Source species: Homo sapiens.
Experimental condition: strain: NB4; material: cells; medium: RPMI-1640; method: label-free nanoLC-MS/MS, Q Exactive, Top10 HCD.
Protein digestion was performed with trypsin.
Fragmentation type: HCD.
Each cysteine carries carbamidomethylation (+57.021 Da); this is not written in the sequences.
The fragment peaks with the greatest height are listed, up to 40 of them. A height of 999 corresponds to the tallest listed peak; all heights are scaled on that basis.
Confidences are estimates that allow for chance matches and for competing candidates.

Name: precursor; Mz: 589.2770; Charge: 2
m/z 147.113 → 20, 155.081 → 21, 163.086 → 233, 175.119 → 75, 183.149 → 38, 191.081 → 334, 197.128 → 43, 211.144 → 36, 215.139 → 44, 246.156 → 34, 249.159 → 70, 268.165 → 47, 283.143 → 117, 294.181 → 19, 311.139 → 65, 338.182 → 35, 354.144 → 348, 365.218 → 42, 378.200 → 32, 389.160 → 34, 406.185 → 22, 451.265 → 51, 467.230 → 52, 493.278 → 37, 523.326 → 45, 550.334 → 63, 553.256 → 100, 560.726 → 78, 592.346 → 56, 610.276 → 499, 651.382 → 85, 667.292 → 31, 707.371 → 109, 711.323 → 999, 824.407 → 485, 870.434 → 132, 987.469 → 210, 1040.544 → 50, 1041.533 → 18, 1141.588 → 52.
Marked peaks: y1 175.119, y2 246.156, y3 406.185, y4 553.256, y5 610.276, y6 711.323, y7 824.407, y8 987.469, b1 191.081, b2 354.144, b3 467.230, y3-NH3 389.160, a1 163.086, int IT-H2O 197.128, int IT 215.139, int YIT 378.200
Suggested sequence: [Carbamyl]-FYITGFCAR
Match probability: 99%
Mods: carbamylation on the N-terminus
Molecular formula: C54H76N14O14S
Calculated monoisotopic mass: 1176.5386 Da
Mass error: +0.7 ppm
Explained intensity: 73%
Bond coverage: 8 of 8
Organism: Homo sapiens
Stretches of unproven order: none